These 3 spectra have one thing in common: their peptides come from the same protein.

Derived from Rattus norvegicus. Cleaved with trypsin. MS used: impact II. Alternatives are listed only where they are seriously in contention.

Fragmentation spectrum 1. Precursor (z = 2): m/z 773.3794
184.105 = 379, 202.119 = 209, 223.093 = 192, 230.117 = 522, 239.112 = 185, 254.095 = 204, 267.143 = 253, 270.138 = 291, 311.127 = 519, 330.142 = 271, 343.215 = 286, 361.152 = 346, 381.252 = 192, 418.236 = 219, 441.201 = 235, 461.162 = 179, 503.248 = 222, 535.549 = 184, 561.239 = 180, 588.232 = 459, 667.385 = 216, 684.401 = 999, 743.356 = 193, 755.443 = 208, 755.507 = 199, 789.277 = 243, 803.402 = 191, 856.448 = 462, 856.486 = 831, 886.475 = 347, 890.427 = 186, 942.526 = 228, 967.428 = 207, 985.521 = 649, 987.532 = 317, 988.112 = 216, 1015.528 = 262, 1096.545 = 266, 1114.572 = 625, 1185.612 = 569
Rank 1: AGTMAEETAPAVLER (high)
Annotated peaks: 202.119 -> a3+; 230.117 -> b3+; 361.152 -> b4+; 381.252 -> internal PAVL; 561.239 -> b6+; 667.385 -> y6-NH3+; 684.401 -> y6+; 755.443 -> y7+; 856.486 -> y8+; 985.521 -> y9+; 1096.545 -> y10-H2O+; 1114.572 -> y10+; 1185.612 -> y11+

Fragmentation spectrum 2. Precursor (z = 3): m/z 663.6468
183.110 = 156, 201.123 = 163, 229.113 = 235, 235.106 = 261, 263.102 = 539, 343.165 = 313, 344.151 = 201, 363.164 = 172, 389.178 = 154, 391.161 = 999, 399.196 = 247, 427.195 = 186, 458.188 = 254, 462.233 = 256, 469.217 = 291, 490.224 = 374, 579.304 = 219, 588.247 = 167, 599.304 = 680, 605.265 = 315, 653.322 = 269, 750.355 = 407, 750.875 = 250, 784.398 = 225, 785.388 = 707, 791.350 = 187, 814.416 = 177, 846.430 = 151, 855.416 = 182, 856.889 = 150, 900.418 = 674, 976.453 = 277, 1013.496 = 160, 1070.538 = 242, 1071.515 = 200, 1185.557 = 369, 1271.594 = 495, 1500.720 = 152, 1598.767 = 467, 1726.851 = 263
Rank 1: FDQVDISNGLDWSLDHK (high)
Annotated peaks: 183.110 -> internal IS-H2O; 201.123 -> internal IS; 235.106 -> a2+; 263.102 -> b2+; 363.164 -> a3+; 391.161 -> b3+; 399.196 -> y3+; 458.188 -> internal DQVD; 462.233 -> a4+; 490.224 -> b4+; 599.304 -> y5+; 605.265 -> b5+; 750.355 -> y13++; 785.388 -> y6+; 855.416 -> y15-NH3++; 900.418 -> y7+; 976.453 -> b9+; 1013.496 -> y8+; 1070.538 -> y9+; 1071.515 -> b10-H2O+; 1271.594 -> y11+; 1598.767 -> y14+; 1726.851 -> y15+

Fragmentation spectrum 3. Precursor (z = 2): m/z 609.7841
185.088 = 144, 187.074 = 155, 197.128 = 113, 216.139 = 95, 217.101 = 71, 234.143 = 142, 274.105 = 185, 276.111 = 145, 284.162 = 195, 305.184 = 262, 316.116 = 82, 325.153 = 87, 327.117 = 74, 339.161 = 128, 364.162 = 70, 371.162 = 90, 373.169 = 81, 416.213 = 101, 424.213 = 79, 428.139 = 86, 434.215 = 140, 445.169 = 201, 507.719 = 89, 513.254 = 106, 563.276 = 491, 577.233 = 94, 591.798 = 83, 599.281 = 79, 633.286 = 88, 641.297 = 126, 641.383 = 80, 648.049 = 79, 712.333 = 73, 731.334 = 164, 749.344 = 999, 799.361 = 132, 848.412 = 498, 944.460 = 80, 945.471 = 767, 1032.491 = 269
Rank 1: GESPVWEEASK (high)
Annotated peaks: 187.074 -> b2+; 197.128 -> internal PV; 234.143 -> y2+; 274.105 -> b3+; 284.162 -> internal SPV; 305.184 -> y3+; 371.162 -> b4+; 416.213 -> y4-H2O+; 563.276 -> y5+; 641.297 -> internal PVWEE; 712.333 -> internal PVWEEA; 731.334 -> y6-H2O+; 749.344 -> y6+; 848.412 -> y7+; 945.471 -> y8+; 1032.491 -> y9+

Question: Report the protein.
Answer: Regucalcin (Rgn, Q03336).

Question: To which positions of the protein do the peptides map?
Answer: GESPVWEEASK (17-27), AGTMAEETAPAVLER (115-129), FDQVDISNGLDWSLDHK (147-163).

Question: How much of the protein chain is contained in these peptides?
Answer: Coverage = 43/299 residues = 14%.